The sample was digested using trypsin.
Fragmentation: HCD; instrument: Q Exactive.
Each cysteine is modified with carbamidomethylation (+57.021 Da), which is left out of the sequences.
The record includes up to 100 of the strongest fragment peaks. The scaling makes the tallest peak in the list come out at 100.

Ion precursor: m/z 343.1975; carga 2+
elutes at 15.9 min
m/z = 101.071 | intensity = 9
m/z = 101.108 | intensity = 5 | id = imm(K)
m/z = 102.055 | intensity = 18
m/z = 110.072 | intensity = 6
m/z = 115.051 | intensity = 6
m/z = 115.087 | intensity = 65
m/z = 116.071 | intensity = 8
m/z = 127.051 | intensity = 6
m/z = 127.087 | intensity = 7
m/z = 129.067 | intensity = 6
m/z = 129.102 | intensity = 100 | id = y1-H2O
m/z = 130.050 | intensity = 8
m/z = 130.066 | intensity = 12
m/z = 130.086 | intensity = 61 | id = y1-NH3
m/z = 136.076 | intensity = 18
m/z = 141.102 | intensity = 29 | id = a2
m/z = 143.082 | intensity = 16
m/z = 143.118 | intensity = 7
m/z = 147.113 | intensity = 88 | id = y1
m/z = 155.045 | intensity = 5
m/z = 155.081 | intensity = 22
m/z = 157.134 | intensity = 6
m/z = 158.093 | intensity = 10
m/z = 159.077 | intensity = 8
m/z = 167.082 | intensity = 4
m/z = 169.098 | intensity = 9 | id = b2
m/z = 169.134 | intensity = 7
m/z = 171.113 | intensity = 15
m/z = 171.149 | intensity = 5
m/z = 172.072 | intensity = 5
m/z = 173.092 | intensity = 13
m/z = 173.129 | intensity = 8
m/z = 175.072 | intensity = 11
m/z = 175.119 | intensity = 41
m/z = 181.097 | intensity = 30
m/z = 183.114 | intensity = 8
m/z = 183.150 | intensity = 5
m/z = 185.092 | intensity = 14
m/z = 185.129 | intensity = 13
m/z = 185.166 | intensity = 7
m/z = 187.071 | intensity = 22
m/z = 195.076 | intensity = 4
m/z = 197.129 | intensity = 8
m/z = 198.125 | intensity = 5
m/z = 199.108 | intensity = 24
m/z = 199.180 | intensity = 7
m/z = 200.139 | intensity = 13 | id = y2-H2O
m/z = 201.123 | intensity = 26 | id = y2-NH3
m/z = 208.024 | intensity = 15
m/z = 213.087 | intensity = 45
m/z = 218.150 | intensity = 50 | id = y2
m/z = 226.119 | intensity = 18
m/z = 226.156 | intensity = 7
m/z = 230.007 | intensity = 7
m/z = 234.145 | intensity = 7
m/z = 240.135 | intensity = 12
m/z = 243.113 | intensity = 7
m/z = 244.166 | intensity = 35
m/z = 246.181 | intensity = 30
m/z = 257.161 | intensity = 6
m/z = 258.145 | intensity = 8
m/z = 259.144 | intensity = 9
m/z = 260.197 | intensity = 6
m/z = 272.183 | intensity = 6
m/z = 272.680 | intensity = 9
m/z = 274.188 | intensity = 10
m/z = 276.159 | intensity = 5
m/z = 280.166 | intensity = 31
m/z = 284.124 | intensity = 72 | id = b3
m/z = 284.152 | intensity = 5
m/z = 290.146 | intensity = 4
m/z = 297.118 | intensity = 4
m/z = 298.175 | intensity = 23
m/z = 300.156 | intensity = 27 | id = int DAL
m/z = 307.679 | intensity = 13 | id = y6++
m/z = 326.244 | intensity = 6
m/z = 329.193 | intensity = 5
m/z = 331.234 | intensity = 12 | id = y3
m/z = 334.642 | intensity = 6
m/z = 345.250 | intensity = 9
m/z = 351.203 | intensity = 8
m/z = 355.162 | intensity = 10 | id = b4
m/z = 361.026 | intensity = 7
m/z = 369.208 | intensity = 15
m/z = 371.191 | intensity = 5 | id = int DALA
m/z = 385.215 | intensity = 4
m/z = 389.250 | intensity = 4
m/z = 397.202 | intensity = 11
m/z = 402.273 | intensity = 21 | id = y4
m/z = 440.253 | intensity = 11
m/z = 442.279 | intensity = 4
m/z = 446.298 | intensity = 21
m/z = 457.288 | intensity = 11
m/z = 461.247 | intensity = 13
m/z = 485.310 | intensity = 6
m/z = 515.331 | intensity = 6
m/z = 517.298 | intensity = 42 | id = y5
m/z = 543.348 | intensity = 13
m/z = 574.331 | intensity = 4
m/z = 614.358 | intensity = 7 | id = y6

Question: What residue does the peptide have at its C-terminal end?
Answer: K, that is, lysine.

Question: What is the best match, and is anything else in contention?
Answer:
1. APDALAK (prob. 0.99)

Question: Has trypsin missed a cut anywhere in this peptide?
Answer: None.

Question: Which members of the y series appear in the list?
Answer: y1, y2, y3, y4, y5 and y6.

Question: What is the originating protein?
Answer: Cytoplasmic aconitate hydratase (C7LA95), residues 172 to 178 (shared; other genes: 1).